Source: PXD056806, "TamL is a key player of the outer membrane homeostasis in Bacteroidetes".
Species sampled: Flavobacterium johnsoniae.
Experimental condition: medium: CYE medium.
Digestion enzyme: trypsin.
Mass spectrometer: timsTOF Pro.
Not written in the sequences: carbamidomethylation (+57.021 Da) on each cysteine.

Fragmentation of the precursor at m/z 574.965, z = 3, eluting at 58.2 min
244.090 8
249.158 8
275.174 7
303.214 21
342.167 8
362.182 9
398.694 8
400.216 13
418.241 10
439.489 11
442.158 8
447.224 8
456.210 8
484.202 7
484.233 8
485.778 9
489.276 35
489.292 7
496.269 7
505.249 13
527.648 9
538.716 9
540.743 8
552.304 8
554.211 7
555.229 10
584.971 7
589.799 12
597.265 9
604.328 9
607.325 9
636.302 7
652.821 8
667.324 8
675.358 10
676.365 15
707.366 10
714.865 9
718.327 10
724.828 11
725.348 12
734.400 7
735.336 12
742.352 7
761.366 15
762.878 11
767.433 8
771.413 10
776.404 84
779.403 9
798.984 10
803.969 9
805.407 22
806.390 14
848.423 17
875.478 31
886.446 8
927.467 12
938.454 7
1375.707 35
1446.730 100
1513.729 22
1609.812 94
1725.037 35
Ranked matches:
- IYASGENLVTWADKR | high
Mods: none
Elemental formula: C77H119N21O24
Calculated mass: 1721.8737 Da
Intensity explained: 51%
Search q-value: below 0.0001
Fragment assignments:
244.090 8 unassigned
249.158 8 a2
275.174 7 unassigned
303.214 21 y2
342.167 8 unassigned
362.182 9 unassigned
398.694 8 unassigned
400.216 13 unassigned
418.241 10 y3
439.489 11 unassigned
442.158 8 unassigned
447.224 8 unassigned
456.210 8 unassigned
484.202 7 unassigned
484.233 8 unassigned
485.778 9 y8-18(2+)
489.276 35 y4
489.292 7 unassigned
496.269 7 unassigned
505.249 13 unassigned
527.648 9 unassigned
538.716 9 unassigned
540.743 8 unassigned
552.304 8 unassigned
554.211 7 unassigned
555.229 10 unassigned
584.971 7 unassigned
589.799 12 unassigned
597.265 9 unassigned
604.328 9 unassigned
607.325 9 y10-18(2+)
636.302 7 unassigned
652.821 8 unassigned
667.324 8 unassigned
675.358 10 y5
676.365 15 unassigned
707.366 10 unassigned
714.865 9 y13-18(2+)
718.327 10 unassigned
724.828 11 unassigned
725.348 12 unassigned
734.400 7 unassigned
735.336 12 b7
742.352 7 unassigned
761.366 15 unassigned
762.878 11 unassigned
767.433 8 unassigned
771.413 10 unassigned
776.404 84 y6
779.403 9 unassigned
798.984 10 unassigned
803.969 9 unassigned
805.407 22 y14(2+)
806.390 14 unassigned
848.423 17 b8
875.478 31 y7
886.446 8 unassigned
927.467 12 unassigned
938.454 7 unassigned
1375.707 35 y12
1446.730 100 y13
1513.729 22 unassigned
1609.812 94 y14
1725.037 35 unassigned